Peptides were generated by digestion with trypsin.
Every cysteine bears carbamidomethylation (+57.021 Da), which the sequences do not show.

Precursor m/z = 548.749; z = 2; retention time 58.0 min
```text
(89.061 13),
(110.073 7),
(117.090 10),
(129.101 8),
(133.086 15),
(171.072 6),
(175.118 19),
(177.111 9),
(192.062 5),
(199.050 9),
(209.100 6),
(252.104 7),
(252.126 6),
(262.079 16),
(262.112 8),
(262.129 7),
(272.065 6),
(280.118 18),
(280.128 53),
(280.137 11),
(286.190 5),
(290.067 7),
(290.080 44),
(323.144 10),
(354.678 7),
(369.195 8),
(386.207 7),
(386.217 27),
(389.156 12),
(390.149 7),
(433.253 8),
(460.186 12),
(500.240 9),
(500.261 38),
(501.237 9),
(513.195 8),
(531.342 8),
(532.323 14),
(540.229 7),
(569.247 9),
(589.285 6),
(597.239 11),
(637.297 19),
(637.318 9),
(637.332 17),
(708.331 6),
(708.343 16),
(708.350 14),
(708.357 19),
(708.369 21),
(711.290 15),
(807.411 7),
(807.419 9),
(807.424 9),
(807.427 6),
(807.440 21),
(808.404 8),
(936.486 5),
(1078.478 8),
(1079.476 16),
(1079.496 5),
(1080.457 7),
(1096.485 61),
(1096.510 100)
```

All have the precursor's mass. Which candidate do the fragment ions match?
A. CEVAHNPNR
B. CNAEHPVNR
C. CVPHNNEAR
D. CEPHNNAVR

Candidate A.

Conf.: 99%
Fragment matches: 110.073 = imm. H; 175.118 = y1; 272.065 = b2-18; 290.080 = b2; 323.144 = int. AHN; 354.678 = y6^2; 369.195 = y3-17; 386.217 = y3; 389.156 = b3; 460.186 = b4; 500.261 = y4; 540.229 = precursor-17^2; 569.247 = a5; 597.239 = b5; 637.318 = y5; 708.350 = y6; 711.290 = b6; 807.424 = y7